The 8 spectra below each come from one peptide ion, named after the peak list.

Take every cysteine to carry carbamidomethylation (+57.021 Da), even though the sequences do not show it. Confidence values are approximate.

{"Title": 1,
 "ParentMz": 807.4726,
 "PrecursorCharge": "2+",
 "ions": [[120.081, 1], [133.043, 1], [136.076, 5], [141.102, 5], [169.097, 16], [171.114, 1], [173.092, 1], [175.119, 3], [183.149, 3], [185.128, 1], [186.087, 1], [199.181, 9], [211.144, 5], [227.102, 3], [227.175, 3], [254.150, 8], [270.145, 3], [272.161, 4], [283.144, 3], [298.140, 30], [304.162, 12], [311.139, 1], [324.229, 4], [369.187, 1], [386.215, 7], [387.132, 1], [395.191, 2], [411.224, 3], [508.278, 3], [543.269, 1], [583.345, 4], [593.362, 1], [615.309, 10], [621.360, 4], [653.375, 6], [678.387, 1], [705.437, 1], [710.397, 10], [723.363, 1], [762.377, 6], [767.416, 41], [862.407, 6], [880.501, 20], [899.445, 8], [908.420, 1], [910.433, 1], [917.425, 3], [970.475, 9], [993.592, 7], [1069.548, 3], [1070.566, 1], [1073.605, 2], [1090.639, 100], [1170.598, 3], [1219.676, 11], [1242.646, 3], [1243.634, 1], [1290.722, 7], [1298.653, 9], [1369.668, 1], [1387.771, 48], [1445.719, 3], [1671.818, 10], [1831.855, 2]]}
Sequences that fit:
1. LIPAEPLLGGPGLPNR (99%)
Annotation: PA-CO internal at 141.102; PA internal at 169.097; LG internal at 171.114; y1 at 175.119; IP-CO internal at 183.149; a2 at 199.181; IP internal at 211.144; EP internal at 227.102; b2 at 227.175; PAE internal at 298.140; b3 at 324.229; y3-NH3 at 369.187; y3 at 386.215; PAEP internal at 395.191; IPAE internal at 411.224; PAEPL internal at 508.278; a6 at 593.362; b6 at 621.360; y6 at 653.375; y7 at 710.397; y8 at 767.416; y9 at 880.501; y10 at 993.592; y11-NH3 at 1073.605; y11 at 1090.639; y12 at 1219.676; y13 at 1290.722; y14 at 1387.771

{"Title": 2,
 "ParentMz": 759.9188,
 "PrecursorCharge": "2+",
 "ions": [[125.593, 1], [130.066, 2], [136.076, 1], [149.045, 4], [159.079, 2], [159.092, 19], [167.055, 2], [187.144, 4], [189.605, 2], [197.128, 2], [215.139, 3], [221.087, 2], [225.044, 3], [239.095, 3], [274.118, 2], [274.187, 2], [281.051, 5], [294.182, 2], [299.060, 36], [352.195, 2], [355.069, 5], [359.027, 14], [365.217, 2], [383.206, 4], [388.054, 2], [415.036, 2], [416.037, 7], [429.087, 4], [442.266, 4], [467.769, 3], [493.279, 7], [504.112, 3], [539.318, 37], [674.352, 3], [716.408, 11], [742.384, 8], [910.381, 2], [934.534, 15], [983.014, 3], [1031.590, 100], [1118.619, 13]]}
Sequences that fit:
1. LTWSPPVAQPPPTK (90%)
Annotation: immonium W at 159.092; a2 at 187.144; b2-H2O at 197.128; b2 at 215.139; WS internal at 274.118; PPV internal at 294.182; PPVA internal at 365.217; b3-H2O at 383.206; y4 at 442.266; y9++ at 467.769; PPVAQ internal at 493.279; y5 at 539.318; y9 at 934.534; y10 at 1031.590; y11 at 1118.619

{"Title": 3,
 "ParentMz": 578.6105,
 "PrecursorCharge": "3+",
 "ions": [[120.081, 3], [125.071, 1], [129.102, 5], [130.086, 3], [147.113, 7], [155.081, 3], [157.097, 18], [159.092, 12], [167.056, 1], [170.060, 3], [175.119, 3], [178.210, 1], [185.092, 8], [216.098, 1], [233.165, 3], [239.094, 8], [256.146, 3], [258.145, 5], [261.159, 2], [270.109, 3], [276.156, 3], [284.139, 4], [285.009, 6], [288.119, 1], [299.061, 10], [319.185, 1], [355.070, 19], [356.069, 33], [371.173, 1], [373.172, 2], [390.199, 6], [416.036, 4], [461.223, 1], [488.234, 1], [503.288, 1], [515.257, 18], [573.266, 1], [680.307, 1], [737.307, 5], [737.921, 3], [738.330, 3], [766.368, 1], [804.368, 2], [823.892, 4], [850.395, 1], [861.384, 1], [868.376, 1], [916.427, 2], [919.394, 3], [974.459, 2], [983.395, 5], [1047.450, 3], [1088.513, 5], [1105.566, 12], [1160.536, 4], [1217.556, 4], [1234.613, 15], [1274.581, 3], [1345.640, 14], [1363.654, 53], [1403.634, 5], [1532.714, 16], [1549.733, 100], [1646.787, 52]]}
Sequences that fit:
1. SPWEEVRSEMINEK (99%)
Annotation: y1-H2O at 129.102; y1-NH3 at 130.086; y1 at 147.113; a2 at 157.097; immonium W at 159.092; b2 at 185.092; PW-CO internal at 256.146; y2-H2O at 258.145; y2 at 276.156; PW internal at 284.139; b3 at 371.173; y3-NH3 at 373.172; y3 at 390.199; y4 at 503.288; y12-H2O++ at 766.368; y13++ at 823.892; y7 at 850.395; y9 at 1105.566; y10 at 1234.613; y11-H2O at 1345.640; y11 at 1363.654; y12-NH3 at 1532.714; y12 at 1549.733; y13 at 1646.787

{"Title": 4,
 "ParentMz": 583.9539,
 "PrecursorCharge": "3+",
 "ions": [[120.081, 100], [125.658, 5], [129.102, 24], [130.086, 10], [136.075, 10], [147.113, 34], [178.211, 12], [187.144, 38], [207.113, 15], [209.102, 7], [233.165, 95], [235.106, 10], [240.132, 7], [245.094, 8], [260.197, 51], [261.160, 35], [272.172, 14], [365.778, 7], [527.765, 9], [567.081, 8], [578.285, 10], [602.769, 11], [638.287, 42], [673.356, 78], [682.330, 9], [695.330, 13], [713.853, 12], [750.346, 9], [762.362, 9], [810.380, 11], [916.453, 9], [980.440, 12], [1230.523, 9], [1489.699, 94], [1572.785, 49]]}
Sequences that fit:
1. LFTIASHAM(ox)SNEGDLK (90%)
Annotation: immonium F at 120.081; y1-H2O at 129.102; y1-NH3 at 130.086; y1 at 147.113; HA internal at 209.102; a2 at 233.165; y2 at 260.197; b2 at 261.160; precursor-NH3+++ at 578.285; y11++ at 602.769; y12++ at 638.287; y7 at 762.362; y15-NH3++ at 810.380; y9 at 980.440; y14 at 1489.699

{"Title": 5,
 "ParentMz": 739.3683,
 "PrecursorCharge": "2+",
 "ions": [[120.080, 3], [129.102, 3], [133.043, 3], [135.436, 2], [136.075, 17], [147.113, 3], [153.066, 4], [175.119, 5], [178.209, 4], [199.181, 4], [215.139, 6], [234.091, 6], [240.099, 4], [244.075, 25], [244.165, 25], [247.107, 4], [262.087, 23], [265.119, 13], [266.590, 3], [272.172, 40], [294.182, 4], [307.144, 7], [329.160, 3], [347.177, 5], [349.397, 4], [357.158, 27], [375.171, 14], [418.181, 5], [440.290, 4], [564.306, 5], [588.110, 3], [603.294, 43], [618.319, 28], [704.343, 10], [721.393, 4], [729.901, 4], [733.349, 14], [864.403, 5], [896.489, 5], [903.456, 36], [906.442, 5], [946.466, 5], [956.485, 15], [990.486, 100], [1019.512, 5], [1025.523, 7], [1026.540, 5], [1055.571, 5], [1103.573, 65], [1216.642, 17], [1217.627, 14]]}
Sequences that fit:
1. CTIISGLDGEGTVR (99%)
Annotation: a1 at 133.043; y1 at 175.119; TI internal at 215.139; a2 at 234.091; b2-H2O at 244.075; b2 at 262.087; a3 at 347.177; b3-H2O at 357.158; b3 at 375.171; y6 at 618.319; y7 at 733.349; y9 at 903.456; y10 at 990.486; y11 at 1103.573; y12 at 1216.642

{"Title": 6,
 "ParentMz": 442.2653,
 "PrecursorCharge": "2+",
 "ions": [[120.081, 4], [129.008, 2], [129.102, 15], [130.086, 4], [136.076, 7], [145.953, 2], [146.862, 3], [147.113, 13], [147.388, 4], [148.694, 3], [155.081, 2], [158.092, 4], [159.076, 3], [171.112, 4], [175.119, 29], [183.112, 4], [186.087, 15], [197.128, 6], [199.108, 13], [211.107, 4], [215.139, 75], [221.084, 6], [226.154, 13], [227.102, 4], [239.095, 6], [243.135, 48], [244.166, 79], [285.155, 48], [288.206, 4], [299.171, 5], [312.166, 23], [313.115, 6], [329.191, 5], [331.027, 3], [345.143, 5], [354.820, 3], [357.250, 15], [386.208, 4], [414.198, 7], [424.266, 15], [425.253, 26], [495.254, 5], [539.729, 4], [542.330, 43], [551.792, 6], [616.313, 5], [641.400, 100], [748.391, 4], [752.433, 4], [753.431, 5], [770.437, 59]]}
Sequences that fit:
1. IEVGQLPK (99%)
Annotation: y1-H2O at 129.102; y1-NH3 at 130.086; y1 at 147.113; GQ-CO internal at 158.092; GQ internal at 186.087; a2 at 215.139; y2-H2O at 226.154; b2 at 243.135; y2 at 244.166; VGQ internal at 285.155; GQL internal at 299.171; y3 at 357.250; EVGQ internal at 414.198; y5 at 542.330; y6 at 641.400; y7-H2O at 752.433; y7 at 770.437

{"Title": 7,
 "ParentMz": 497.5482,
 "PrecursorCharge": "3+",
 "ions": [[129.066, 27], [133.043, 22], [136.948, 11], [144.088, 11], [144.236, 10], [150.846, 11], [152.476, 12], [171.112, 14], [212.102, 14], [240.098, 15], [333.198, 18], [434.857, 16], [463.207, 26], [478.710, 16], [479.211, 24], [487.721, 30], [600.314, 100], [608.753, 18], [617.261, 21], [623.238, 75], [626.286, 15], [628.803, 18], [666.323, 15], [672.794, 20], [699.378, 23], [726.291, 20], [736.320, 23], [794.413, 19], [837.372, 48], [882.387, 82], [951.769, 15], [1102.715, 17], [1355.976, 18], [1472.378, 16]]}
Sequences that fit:
1. EQCVHTLCQCR (99%)
Annotation: immonium C(cam) at 133.043; b2-H2O at 240.098; y3 at 463.207; y7-H2O++ at 478.710; y7-NH3++ at 479.211; y7++ at 487.721; y9-NH3++ at 608.753; y9++ at 617.261; y4 at 623.238; y10-NH3++ at 672.794; y5 at 736.320; y6 at 837.372

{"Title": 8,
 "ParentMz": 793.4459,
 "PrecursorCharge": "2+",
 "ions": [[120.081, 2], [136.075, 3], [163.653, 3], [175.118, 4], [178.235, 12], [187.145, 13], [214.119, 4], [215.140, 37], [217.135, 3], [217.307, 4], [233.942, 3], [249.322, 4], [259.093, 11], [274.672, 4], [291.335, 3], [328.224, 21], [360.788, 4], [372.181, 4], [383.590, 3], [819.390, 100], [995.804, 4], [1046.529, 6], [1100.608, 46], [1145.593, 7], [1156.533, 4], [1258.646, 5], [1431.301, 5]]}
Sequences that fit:
1. TLLIVNIPPYADEK (90%)
Annotation: immonium Y at 136.075; a2 at 187.145; VN internal at 214.119; b2 at 215.140; b3 at 328.224; y7 at 819.390; y9 at 1046.529; y10 at 1145.593

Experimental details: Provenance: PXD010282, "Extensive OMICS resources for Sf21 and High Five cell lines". Species listed for the study: Spodoptera frugiperda and Trichoplusia ni. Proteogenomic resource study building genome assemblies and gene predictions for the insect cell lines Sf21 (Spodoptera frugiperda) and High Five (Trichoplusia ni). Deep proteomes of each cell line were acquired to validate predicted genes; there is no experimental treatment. Protease used: trypsin. Where isotope peaks gave a fragment's charge, it was converted to its singly charged m/z.